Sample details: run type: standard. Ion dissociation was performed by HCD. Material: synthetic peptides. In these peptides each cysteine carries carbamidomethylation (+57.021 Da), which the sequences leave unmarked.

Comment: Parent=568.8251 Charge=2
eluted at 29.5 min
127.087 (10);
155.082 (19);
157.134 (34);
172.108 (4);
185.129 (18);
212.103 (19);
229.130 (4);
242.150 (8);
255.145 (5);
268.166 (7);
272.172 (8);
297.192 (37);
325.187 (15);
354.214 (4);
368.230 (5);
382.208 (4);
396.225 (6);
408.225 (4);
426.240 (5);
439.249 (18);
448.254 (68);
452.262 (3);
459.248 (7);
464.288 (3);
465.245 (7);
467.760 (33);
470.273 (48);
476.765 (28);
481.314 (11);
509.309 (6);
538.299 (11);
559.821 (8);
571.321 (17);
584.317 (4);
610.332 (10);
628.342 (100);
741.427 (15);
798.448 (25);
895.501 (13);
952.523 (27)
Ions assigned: 272.172 y2 +PR, 470.273 y4 +PT, 571.321 y5 +T, 628.342 y6 +G, 741.427 y7 +L, 798.448 y8 +G, 895.501 y9 +P, 448.254 y9^2, 952.523 y10 +G, 476.765 y10^2, 185.129 b2 +AL, 242.150 b3 +G, 396.225 b5 +PG, 509.309 b6 +L, 255.145 y2-NH3, 452.262 y4-H2O, 610.332 y6-H2O, 439.249 y9-H2O^2, 467.760 y10-H2O^2, 157.134 a2, 368.230 a5, 481.314 a6, 559.821 prec-H2O^2, 127.087 int GP-CO, 155.082 int GP, 212.103 int GPG, 268.166 int LGP, 325.187 int LGPG
Sequence: ALGPGLGTPTPR
Reliability: 0.99
Lower-ranked matches: none in contention
Elemental formula: C50H85N15O15 | Mass error: +0.6 ppm | Intensity explained: 86% | Observed mass: 1135.636 Da